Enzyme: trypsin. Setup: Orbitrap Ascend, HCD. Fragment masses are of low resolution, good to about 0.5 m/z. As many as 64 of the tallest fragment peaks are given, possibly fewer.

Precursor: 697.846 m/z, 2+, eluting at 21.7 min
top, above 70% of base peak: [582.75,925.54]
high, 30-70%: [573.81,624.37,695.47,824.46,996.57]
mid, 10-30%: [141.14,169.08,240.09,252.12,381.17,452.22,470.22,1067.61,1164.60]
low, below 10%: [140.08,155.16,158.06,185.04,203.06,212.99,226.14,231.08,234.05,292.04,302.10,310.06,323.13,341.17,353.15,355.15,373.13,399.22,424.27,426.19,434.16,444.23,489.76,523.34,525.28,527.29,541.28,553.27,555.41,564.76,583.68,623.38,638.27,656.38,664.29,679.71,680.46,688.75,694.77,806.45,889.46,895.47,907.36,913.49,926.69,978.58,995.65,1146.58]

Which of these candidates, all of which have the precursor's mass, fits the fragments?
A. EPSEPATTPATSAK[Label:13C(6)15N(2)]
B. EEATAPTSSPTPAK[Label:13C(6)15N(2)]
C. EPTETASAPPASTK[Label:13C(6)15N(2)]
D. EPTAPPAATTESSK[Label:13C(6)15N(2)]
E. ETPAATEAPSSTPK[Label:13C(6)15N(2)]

(E)
The matched b and y ions number 4 for A, 5 for B, 4 for C, 5 for D and 15 for E.

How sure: 99%
Ion assignments: y1 155.16, a2 203.06, b2 231.08, y2 252.12, b3-H2O 310.06, y3 353.15, b4-H2O 381.17, b4 399.22, b5-H2O 452.22, b5 470.22, y5 527.29, b6-H2O 553.27, y12-H2O 2+ 573.81, y12 2+ 582.75, y6 624.37, y7 695.47, y8-H2O 806.45, y8 824.46, y9 925.54, y9 M+1 926.69, y10-H2O 978.58, y10 996.57, y11 1067.61, y12-H2O 1146.58, y12 1164.60